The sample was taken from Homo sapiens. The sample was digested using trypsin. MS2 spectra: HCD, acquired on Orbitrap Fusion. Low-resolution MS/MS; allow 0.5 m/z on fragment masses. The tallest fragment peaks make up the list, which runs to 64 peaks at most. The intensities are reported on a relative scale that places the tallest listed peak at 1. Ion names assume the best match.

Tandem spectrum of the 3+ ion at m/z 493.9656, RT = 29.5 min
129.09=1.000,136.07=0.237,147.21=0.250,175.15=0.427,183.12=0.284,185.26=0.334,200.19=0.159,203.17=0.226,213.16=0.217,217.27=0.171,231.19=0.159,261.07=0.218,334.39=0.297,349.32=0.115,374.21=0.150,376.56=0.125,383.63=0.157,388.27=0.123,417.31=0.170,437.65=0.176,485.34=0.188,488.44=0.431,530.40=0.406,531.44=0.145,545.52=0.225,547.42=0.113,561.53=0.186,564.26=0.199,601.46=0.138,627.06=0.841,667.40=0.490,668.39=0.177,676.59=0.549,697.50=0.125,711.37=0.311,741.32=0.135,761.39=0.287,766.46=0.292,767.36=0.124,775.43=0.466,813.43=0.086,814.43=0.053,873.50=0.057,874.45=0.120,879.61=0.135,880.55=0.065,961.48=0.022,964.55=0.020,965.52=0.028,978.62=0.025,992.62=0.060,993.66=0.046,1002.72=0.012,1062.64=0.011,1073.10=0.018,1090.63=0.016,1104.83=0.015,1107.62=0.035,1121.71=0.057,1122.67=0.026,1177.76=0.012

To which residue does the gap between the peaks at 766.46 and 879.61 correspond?
The two peaks differ by 113.15; this matches leucine or isoleucine (L/I), residue mass 113.08.

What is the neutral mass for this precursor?
Computed: 1478.875 Da. Method: (m/z − 1.00728) × 3.

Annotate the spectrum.
ion	m/z
y1	175.15
y3	417.31
y4	530.40
y5	667.40
y5²⁺	334.39
y6	766.46
y6²⁺	383.63
y7	879.61
y8	992.62
y9	1121.71
y9²⁺	561.53
y10²⁺	627.06
y11²⁺	676.59
b5	601.46
b7	813.43
b10	1177.76
a2	200.19
y4+i	531.44
y5+i	668.39
y6+i	767.36
b7+i	814.43
y7+i	880.55
y8+i	993.66
y9+i	1122.67

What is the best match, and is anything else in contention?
{"KVMELLVHLNKR": 0.99}

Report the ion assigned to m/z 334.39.
What appears at m/z 334.39 is y5²⁺, namely the last 5 residues (HLNKR), charge 2+.

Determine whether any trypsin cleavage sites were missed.
2, C-terminal to K1 and K11.